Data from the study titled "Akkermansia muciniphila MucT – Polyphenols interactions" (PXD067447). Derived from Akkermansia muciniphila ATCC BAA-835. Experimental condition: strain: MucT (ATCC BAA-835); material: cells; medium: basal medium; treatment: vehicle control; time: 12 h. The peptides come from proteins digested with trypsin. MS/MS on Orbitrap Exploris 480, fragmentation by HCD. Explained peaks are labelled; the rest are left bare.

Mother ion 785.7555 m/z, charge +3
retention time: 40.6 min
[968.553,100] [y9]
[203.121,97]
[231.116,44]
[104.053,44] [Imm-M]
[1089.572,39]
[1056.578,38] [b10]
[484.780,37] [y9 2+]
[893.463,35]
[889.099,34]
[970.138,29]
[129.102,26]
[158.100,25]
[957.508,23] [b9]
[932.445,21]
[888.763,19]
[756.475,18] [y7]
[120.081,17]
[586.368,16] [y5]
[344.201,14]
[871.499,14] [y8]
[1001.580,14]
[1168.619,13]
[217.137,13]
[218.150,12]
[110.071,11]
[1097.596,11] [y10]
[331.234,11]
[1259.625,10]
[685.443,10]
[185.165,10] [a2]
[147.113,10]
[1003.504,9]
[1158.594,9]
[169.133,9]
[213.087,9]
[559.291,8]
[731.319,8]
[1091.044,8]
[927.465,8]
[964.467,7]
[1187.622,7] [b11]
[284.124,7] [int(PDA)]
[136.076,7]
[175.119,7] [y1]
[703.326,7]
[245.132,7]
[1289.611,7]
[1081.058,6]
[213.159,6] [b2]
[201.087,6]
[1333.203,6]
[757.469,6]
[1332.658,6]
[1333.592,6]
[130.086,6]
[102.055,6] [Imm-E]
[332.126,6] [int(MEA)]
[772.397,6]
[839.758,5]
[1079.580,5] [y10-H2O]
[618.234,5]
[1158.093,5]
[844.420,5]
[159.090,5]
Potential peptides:
1. VLDGIKMEAVMAEPDAVNALIR	near certain
Chemical formula: C102H175N27O32S2
Precursor mass error: +4.6 ppm
Share of listed intensity explained: 34%
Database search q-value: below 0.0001
From protein: GreA/GreB family elongation factor (Amuc_0531, B2UNZ9)
Residues: 189-210
Order taken from the database: V1-L2, D3-A9, A16-V17, N18-I21